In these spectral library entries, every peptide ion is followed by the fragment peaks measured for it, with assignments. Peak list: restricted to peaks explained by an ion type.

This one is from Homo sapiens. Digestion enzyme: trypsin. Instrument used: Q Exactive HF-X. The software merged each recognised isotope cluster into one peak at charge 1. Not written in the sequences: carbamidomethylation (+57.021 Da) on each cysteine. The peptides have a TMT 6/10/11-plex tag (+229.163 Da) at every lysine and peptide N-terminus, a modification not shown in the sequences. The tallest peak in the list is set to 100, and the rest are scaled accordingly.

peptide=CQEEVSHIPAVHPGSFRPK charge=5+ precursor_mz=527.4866
102.055 6 immonium E
110.071 61 immonium H
141.102 2 internal PA-CO
169.097 8 internal PA
197.103 3 internal SH-CO
207.088 1 internal SH-H2O
223.155 7 internal HI-CO
225.098 13 internal SH
230.170 17 intact tag
235.119 1 internal HP
237.135 2 internal VH
251.150 4 internal HI
268.166 3 internal PAV
306.156 1 internal VSH-H2O
324.166 2 internal VSH
338.182 5 internal SHI
376.275 13 y1
390.201 5 b1
405.224 4 internal PAVH
473.329 10 y2
518.259 7 b2
545.283 2 internal PGSFR
619.307 2 a3
647.301 12 b3
748.347 3 a4
776.344 15 b4
847.416 1 a5
863.529 4 y5
875.412 6 b5
920.551 26 y6
944.434 4 b6-H2O
962.444 14 b6
1000.576 4 y7-NH3
1017.604 100 y7
1071.509 7 a7
1081.493 12 b7-H2O
1099.503 21 b7
1136.652 1 y8-H2O
1154.662 14 y8
1184.589 2 a8
1212.588 10 b8
1253.729 4 y9
1324.766 4 y10
1380.676 5 b10
1421.819 36 y11
ID confidence: near certain

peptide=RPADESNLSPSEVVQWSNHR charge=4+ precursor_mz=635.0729
101.071 8 immonium Q
102.055 13 immonium E
110.071 21 immonium H
157.097 5 internal SP-CO
158.092 3 y1-NH3
159.092 10 immonium W
167.082 10 internal SP-H2O
175.119 29 y1
183.113 3 internal LS-H2O
185.092 11 internal SP
199.072 3 internal ES-H2O
201.123 2 internal LS
217.082 3 internal ES
228.134 4 internal NL
230.170 31 intact tag
295.152 2 y2-NH3
296.125 14 internal PSE-H2O
312.178 7 y2
314.135 14 internal PSE
386.273 3 b1
405.193 4 y6-H2O^2
426.221 4 y3
496.226 4 y4-NH3
513.253 25 y4
669.389 16 b4
682.306 8 y5-NH3
699.333 43 y5
798.433 4 b5
809.378 3 y6-H2O
810.364 21 y6-NH3
827.391 40 y6
885.465 3 b6
909.435 8 y7-NH3
926.460 27 y7
971.513 8 a7
999.507 63 b7
1025.529 4 y8
1084.596 28 a8
1112.591 50 b8
1171.627 19 a9
1181.612 42 b9-H2O
1199.623 100 b9
1296.673 4 b10
1355.712 3 a11
1365.696 25 b11-H2O
1383.708 25 b11
1484.758 20 a12
1494.742 22 b12-H2O
1512.750 76 b12
1611.819 15 b13
1710.886 2 b14
ID confidence: near certain

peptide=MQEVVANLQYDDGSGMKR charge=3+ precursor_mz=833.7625
101.071 3 immonium Q
136.076 3 immonium Y
175.119 6 y1
186.087 3 internal AN
200.139 2 internal NL-CO
228.134 1 internal NL
230.170 19 intact tag
242.150 1 internal LQ
258.108 2 internal QE
285.155 1 internal VAN
299.171 2 internal ANL
333.215 5 a1
357.176 3 internal QEV
361.210 9 b1
423.745 1 y6-H2O^2
461.274 2 a2
489.269 5 b2
515.351 2 y2-NH3
590.317 3 a3
618.312 18 b3
689.385 3 a4
703.412 1 y4-NH3
717.380 29 b4
720.440 1 y4
788.453 1 a5
816.449 23 b5
847.467 5 y6-NH3
864.492 66 y6
887.485 14 b6
962.495 1 y7-NH3
973.534 1 a7
979.519 28 y7
1001.528 14 b7
1077.521 2 y8-NH3
1094.545 7 y8
1114.612 6 b8
1240.588 2 y9-NH3
1242.669 2 b9
1257.609 11 y9
1368.645 5 y10-NH3
1385.669 6 y10
1498.752 4 y11
1520.759 2 b11
1595.773 1 y12-NH3
1612.796 5 y12
1635.784 2 b12
1683.831 8 y13
1782.898 5 y14
1881.967 2 y15
2011.010 3 y16
2122.053 2 y17-NH3
2139.067 3 y17
2499.273 100 p
ID confidence: near certain